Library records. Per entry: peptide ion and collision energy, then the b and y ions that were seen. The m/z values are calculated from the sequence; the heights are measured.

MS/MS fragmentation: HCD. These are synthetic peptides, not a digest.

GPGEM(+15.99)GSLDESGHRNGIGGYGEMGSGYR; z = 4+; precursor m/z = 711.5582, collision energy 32
    155.081 ... 19.0 b2
    175.119 ... 15.6 y1
    212.103 ... 10.3 b3
    335.652 ... 6.1 y6^2
    341.146 ... 9.3 b4
    395.204 ... 12.2 y3
    482.236 ... 19.1 y4
    488.181 ... 3.1 b5
    514.220 ... 3.5 b15^3
    525.244 ... 3.3 y15^3
    533.227 ... 7.1 b16^3
    539.257 ... 100.0 y5
    570.922 ... 2.5 b17^3
    570.930 ... 2.5 y16^3
    589.929 ... 4.1 b18^3
    608.936 ... 8.1 b19^3
    663.290 ... 9.4 b20^3
    670.298 ... 57.2 y6
    682.297 ... 8.3 b21^3
    725.312 ... 7.9 b22^3
    787.362 ... 8.3 y15^2
    799.337 ... 19.9 b16^2
    799.340 ... 19.9 y7
    855.879 ... 8.6 b17^2
    855.892 ... 8.6 y16^2
    856.362 ... 43.8 y8
    884.389 ... 14.8 b18^2
    884.403 ... 14.8 y17^2
    912.900 ... 14.9 b19^2
    927.919 ... 10.2 y18^2
    994.432 ... 5.3 b20^2
    1049.953 ... 4.2 y20^2
    1087.464 ... 6.9 b22^2
    1133.468 ... 13.4 y11

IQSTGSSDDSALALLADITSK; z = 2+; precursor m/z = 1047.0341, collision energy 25
    147.113 ... 4.1 y1
    234.145 ... 16.5 y2
    242.150 ... 100.0 b2
    329.182 ... 35.3 b3
    335.193 ... 45.4 y3
    430.230 ... 9.5 b4
    448.277 ... 23.1 y4
    487.251 ... 8.0 b5
    563.304 ... 50.1 y5
    574.283 ... 8.6 b6
    634.341 ... 82.7 y6
    661.315 ... 4.6 b7
    747.425 ... 81.1 y7
    776.342 ... 10.0 b8
    832.423 ... 3.5 y17^2
    860.509 ... 59.5 y8
    882.947 ... 11.9 y18^2
    891.369 ... 11.6 b9
    926.463 ... 79.9 y19^2
    931.546 ... 66.9 y9
    978.401 ... 5.1 b10
    990.492 ... 29.3 y20^2
    1044.630 ... 40.2 y10
    1049.438 ... 13.5 b11
    1115.667 ... 18.4 y11
    1162.522 ... 17.1 b12
    1202.699 ... 22.4 y12
    1233.559 ... 18.0 b13
    1317.726 ... 18.7 y13
    1346.643 ... 19.3 b14
    1432.753 ... 23.8 y14
    1459.728 ... 12.7 b15
    1519.785 ... 34.3 y15
    1530.765 ... 7.4 b16
    1606.817 ... 20.8 y16
    1645.792 ... 5.4 b17
    1663.839 ... 29.5 y17
    1758.876 ... 3.2 b18
    1764.886 ... 15.6 y18
    1851.918 ... 36.1 y19

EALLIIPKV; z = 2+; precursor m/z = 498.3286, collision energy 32
    118.086 ... 1.6 y1
    201.087 ... 20.4 b2
    246.181 ... 12.8 y2
    314.171 ... 12.5 b3
    341.747 ... 1.2 y6^2
    343.234 ... 100.0 y3
    427.255 ... 5.3 b4
    456.318 ... 32.1 y4
    540.339 ... 2.0 b5
    569.402 ... 19.8 y5
    682.486 ... 13.0 y6
    795.570 ... 5.0 y7
    866.607 ... 0.7 y8

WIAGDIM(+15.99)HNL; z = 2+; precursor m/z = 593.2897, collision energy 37
    132.102 ... 4.5 y1
    246.145 ... 12.5 y2
    300.171 ... 29.5 b2
    371.208 ... 3.1 b3
    383.204 ... 100.0 y3
    530.239 ... 20.1 y4
    643.323 ... 9.7 y5
    758.350 ... 2.9 y6
    815.372 ... 15.8 y7
    886.409 ... 41.6 y8
    999.493 ... 6.0 y9

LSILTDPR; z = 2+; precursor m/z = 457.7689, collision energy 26
    175.119 ... 2.3 y1
    201.123 ... 14.4 b2
    272.172 ... 100.0 y2
    301.169 ... 0.5 y5^2
    314.207 ... 8.0 b3
    357.711 ... 1.8 y6^2
    387.199 ... 1.6 y3
    427.292 ... 2.0 b4
    488.246 ... 17.6 y4
    528.339 ... 0.4 b5
    601.330 ... 32.1 y5
    643.366 ... 1.2 b6
    714.414 ... 20.2 y6
    801.446 ... 17.0 y7

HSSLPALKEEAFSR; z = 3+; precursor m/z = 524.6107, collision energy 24
    175.119 ... 6.5 y1
    225.098 ... 31.1 b2
    261.637 ... 7.0 b5^2
    262.151 ... 4.7 y2
    297.156 ... 2.7 b6^2
    312.130 ... 1.7 b3
    353.698 ... 2.4 b7^2
    369.674 ... 2.8 y6^2
    409.219 ... 13.6 y3
    417.745 ... 5.0 b8^2
    425.214 ... 21.9 b4
    433.722 ... 41.7 y7^2
    480.257 ... 28.8 y4
    482.267 ... 30.3 b9^2
    490.264 ... 15.7 y8^2
    522.267 ... 1.4 b5
    525.783 ... 1.3 y9^2
    546.788 ... 17.9 b10^2
    574.309 ... 40.7 y10^2
    582.306 ... 3.6 b11^2
    593.304 ... 47.7 b6
    609.299 ... 45.4 y5
    630.851 ... 6.3 y11^2
    674.367 ... 50.2 y12^2
    699.357 ... 1.1 b13^2
    706.388 ... 62.6 b7
    717.883 ... 100.0 y13^2
    738.342 ... 90.4 y6
    834.483 ... 4.2 b8
    866.437 ... 18.7 y7
    979.521 ... 3.2 y8
    1050.558 ... 1.5 y9
    1147.611 ... 2.8 y10

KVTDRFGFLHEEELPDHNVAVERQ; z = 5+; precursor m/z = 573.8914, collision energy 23
    147.076 ... 100.0 y1
    401.221 ... 9.1 b10^3
    432.220 ... 11.0 y3
    444.235 ... 26.9 b11^3
    476.752 ... 11.8 y8^2
    487.249 ... 21.3 b12^3
    530.263 ... 34.5 b13^3
    531.289 ... 48.3 y4
    567.958 ... 37.6 b14^3
    582.791 ... 33.3 y10^2
    601.327 ... 16.9 b10^2
    602.326 ... 89.3 y5
    638.651 ... 19.7 b16^3
    638.982 ... 19.2 y16^3
    639.333 ... 21.9 y11^2
    684.338 ... 16.9 b17^3
    701.394 ... 23.6 y6
    703.855 ... 13.1 y12^2
    768.376 ... 22.1 y13^2
    815.437 ... 13.4 y7
    832.897 ... 15.5 y14^2

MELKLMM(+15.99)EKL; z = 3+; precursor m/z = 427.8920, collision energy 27
    132.102 ... 14.6 y1
    260.197 ... 12.0 y2
    261.090 ... 30.8 b2
    334.161 ... 1.2 y5^2
    374.174 ... 2.1 b3
    389.239 ... 6.5 y3
    390.703 ... 1.6 y6^2
    454.751 ... 45.6 y7^2
    511.293 ... 100.0 y8^2
    536.275 ... 14.9 y4
    575.814 ... 91.4 y9^2
    615.353 ... 4.9 b5
    667.315 ... 26.3 y5
    746.394 ... 1.0 b6
    780.399 ... 46.6 y6
    908.494 ... 14.4 y7
    1021.578 ... 0.8 y8

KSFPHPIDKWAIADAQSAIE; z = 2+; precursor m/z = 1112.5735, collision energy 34
    261.145 ... 29.8 y2
    363.203 ... 22.9 b3
    597.314 ... 100.0 b5
    654.348 ... 19.4 b11^2
    710.890 ... 35.0 b12^2
    746.409 ... 28.0 b13^2
    803.922 ... 33.0 b14^2
    807.451 ... 42.2 b7
    839.441 ... 35.9 b15^2
    903.470 ... 24.1 b16^2
    922.478 ... 42.7 b8
    946.986 ... 28.5 b17^2
    982.505 ... 33.3 b18^2
    1039.047 ... 23.7 b19^2
    1050.573 ... 29.9 b9

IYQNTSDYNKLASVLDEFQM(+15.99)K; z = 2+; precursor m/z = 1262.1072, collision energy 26
    277.155 ... 13.4 b2
    294.148 ... 46.7 y2
    405.213 ... 10.3 b3
    422.207 ... 30.2 y3
    569.275 ... 60.9 y4
    620.304 ... 20.9 b5
    698.318 ... 100.0 y5
    707.336 ... 15.4 b6
    813.345 ... 70.7 y6
    822.363 ... 27.6 b7
    913.452 ... 11.8 b16^2
    926.429 ... 87.4 y7
    985.426 ... 23.6 b8
    1002.983 ... 13.3 y17^2
    1025.497 ... 21.0 y8
    1060.004 ... 48.6 y18^2
    1099.469 ... 22.8 b9
    1112.529 ... 89.1 y9
    1115.537 ... 44.8 b19^2
    1124.034 ... 58.7 y19^2
    1183.566 ... 73.5 y10
    1189.054 ... 45.3 b20^2
    1205.565 ... 29.4 y20^2
    1227.564 ... 18.3 b10
    1296.650 ... 49.8 y11
    1340.648 ... 66.5 b11
    1411.685 ... 74.0 b12
    1424.745 ... 16.0 y12
    1498.717 ... 20.1 b13
    1538.788 ... 20.5 y13
    1597.786 ... 35.3 b14
    1701.852 ... 32.2 y14
    1710.870 ... 27.8 b15
    1816.879 ... 12.3 y15
    1825.897 ... 59.7 b16
    1903.911 ... 15.2 y16
    1954.939 ... 13.6 b17

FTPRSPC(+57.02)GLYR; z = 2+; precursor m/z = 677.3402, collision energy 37
    175.119 ... 100.0 y1
    249.123 ... 20.5 b2
    338.182 ... 10.7 y2
    383.189 ... 7.3 y6^2
    426.705 ... 2.6 y7^2
    502.277 ... 13.1 b4
    508.288 ... 12.0 y4
    553.282 ... 56.2 y9^2
    589.309 ... 7.5 b5
    603.806 ... 7.2 y10^2
    765.371 ... 83.2 y6
    846.393 ... 5.0 b7
    852.403 ... 95.2 y7
    903.414 ... 24.8 b8
    1016.498 ... 21.9 b9
    1179.562 ... 14.3 b10

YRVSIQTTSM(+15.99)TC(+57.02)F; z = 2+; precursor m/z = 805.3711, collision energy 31
    166.086 ... 7.6 y1
    320.172 ... 17.5 b2
    326.117 ... 100.0 y2
    374.211 ... 2.2 b6^2
    419.240 ... 10.4 b3
    424.735 ... 1.6 b7^2
    427.165 ... 34.1 y3
    475.259 ... 1.8 b8^2
    506.272 ... 19.7 b4
    518.775 ... 2.3 b9^2
    574.200 ... 8.1 y4
    619.356 ... 54.0 b5
    642.816 ... 13.4 b11^2
    661.232 ... 9.4 y5
    722.832 ... 4.3 b12^2
    747.415 ... 76.8 b6
    762.280 ... 2.2 y6
    848.462 ... 40.6 b7
    863.327 ... 5.1 y7
    949.510 ... 54.7 b8
    991.386 ... 3.6 y8
    1036.542 ... 35.3 b9
    1183.578 ... 32.9 b10
    1284.625 ... 27.8 b11

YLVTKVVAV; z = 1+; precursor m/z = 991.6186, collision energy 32
    277.155 ... 58.7 b2
    376.223 ... 30.0 b3
    477.271 ... 29.9 b4
    515.355 ... 7.5 y5
    605.366 ... 26.5 b5
    616.403 ... 4.7 y6
    704.434 ... 100.0 b6
    803.503 ... 43.4 b7
    874.540 ... 17.1 b8

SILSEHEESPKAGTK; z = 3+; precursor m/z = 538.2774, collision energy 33
    147.113 ... 25.3 y1
    201.123 ... 31.8 b2
    248.160 ... 1.8 y2
    301.187 ... 1.8 y6^2
    305.182 ... 4.1 y3
    314.207 ... 2.2 b3
    344.703 ... 1.0 y7^2
    376.219 ... 13.0 y4
    473.746 ... 1.3 y9^2
    542.275 ... 30.8 y10^2
    601.367 ... 5.9 y6
    606.796 ... 8.4 y11^2
    650.312 ... 40.6 y12^2
    688.399 ... 6.5 y7
    706.854 ... 100.0 y13^2
    817.441 ... 9.5 y8
    946.484 ... 12.0 y9
    1083.543 ... 1.7 y10